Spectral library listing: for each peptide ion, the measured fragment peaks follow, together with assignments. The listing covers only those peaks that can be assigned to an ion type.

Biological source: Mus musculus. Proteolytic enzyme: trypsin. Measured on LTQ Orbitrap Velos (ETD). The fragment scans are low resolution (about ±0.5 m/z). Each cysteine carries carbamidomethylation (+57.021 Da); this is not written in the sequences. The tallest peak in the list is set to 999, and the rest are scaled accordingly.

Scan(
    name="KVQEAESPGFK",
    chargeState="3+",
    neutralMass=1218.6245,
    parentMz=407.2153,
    peak_list={278.32: (181, "z2"), 373.52: (382, "c3"), 424.89: (999, "z8++"), 443.87: (677, "c8++"), 502.35: (331, "c4"), 702.49: (213, "c6"), 719.45: (386, "z7"), 848.51: (305, "z8"), 943.69: (111, "c9"), 976.61: (250, "z9"), 1075.62: (95, "z10"), 1090.63: (238, "c10")}
)
Assignment confidence: secure, 99%

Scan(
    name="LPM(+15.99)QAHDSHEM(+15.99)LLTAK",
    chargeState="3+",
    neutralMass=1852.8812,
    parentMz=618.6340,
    peak_list={416.36: (716, "z4"), 503.23: (999, "c4"), 529.40: (453, "z5"), 574.28: (505, "c5"), 676.39: (720, "z6"), 711.42: (848, "c6"), 805.46: (414, "z7"), 827.47: (578, "c14++"), 942.52: (541, "z8"), 1029.49: (287, "z9"), 1050.47: (926, "c9"), 1144.57: (586, "z10"), 1326.50: (255, "c11"), 1352.56: (579, "z12"), 1439.73: (585, "c12")}
)
Assignment confidence: secure, 99%